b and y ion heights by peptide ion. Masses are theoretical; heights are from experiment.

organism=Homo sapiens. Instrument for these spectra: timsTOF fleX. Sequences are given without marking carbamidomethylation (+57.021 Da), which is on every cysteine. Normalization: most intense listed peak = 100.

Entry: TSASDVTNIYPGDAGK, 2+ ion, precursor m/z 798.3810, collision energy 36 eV
544.273  94 y6; 889.426  100 b9;
934.463  53 y9; 1035.510  89 y10;
1052.490  49 b10; 1149.542  64 b11;
1206.564  81 b12

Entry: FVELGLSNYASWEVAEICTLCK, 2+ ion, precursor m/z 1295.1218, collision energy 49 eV
681.306  35 y5; 923.432  100 y7;
994.470  68 y8; 1023.515  42 b9;
1093.538  37 y9; 1094.552  78 b10;
1181.584  40 b11

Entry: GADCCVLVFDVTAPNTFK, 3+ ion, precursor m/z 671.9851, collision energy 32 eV
778.409  10 y7; 875.375  41 b8;
877.478  38 y8; 992.505  100 y9;
1022.443  20 b9; 1137.470  36 b10;
1238.642  11 y11

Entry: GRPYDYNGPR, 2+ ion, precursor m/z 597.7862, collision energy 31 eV
589.273  85 b5; 752.336  100 b6;
866.379  67 b7; 981.442  67 y8;
1020.453  19 b9

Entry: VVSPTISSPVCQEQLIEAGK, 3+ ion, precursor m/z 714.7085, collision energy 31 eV
773.383  22 y14++; 887.483  21 y8;
928.975  25 y17++; 967.546  29 b10;
972.491  100 y18++; 1015.542  30 y9;
1127.577  37 b11; 1175.573  8 y10

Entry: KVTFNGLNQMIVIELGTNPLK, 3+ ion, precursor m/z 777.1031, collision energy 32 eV
871.488  51 y8; 984.572  51 y9;
1002.537  100 b9; 1083.641  95 y10;
1092.098  44 b20++

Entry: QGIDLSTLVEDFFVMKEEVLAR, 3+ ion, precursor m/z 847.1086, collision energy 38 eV
716.394  56 y6; 742.384  97 y12++;
828.446  21 b8; 856.440  65 y14++;
912.982  45 y15++; 927.515  11 b9;
963.506  100 y16++; 975.529  42 y8;
1007.022  29 y17++; 1063.564  23 y18++;
1074.598  25 y9; 1121.077  79 y19++;
1368.734  32 y11